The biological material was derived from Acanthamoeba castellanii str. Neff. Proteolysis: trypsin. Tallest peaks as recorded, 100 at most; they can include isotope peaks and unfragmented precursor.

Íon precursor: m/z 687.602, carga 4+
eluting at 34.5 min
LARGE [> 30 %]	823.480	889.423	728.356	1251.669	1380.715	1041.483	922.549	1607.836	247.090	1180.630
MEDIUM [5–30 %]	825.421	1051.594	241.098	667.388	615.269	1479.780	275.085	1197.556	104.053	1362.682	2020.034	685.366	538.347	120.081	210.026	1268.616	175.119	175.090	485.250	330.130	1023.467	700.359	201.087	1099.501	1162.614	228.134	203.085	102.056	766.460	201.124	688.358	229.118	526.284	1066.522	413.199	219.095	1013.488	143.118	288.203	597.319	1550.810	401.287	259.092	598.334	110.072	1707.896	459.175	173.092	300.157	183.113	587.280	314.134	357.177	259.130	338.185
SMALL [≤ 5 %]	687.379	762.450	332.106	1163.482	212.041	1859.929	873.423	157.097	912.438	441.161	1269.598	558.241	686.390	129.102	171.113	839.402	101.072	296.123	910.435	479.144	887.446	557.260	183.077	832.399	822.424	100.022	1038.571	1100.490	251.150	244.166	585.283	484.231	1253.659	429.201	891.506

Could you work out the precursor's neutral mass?
Neutral mass = 4 × (m/z − 1.00728) = 2746.379 Da.

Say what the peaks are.
175.12 y1 +R, 288.20 y2 +L, 401.29 y3 +L, 538.35 y4 +H, 667.39 y5 +E, 766.46 y6 +V, 823.48 y7 +G, 922.55 y8 +V, 1051.59 y9 +E, 1180.63 y10 +E, 1251.67 y11 +A, 1380.72 y12 +E, 1479.78 y13 +V, 1550.81 y14 +A, 1607.84 y15 +G, 2020.03 y19, 203.09 b2 +MA, 615.27 b5 +FQH, 728.36 b6 +I, 912.44 b8 +PS, 1041.48 b9 +E, 1268.62 b12 +VGA, 1162.61 y10-H2O, 1023.47 b9-H2O, 175.09 a2, 587.28 a5, 700.36 a6, 1013.49 a9, 129.10 internal VG-CO, 143.12 internal AV-CO, 157.10 internal VG, 171.11 internal AV, 173.09 internal EA-CO, 183.08 internal EA-H2O, 201.09 internal EA, 201.12 internal EV-CO, 228.13 internal VGA, 229.12 internal EV, 251.15 internal HI, 259.09 internal EE, 296.12 internal PSE-H2O, 300.16 internal AVE, 314.13 internal PSE, 330.13 internal EAE, 357.18 internal EVGA, 429.20 internal VEAE, 459.18 internal EAEE, 484.23 internal AFQH, 101.07 immonium Q, 102.06 immonium E, 104.05 immonium M, 110.07 immonium H, 120.08 immonium F

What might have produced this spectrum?
MAFQHIPSEVGAVEAEEVGVEHLLR [0.99]

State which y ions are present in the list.
y1, y2, y3, y4, y5, y6, y7, y8, y9, y10, y11, y12, y13, y14, y15 and y19.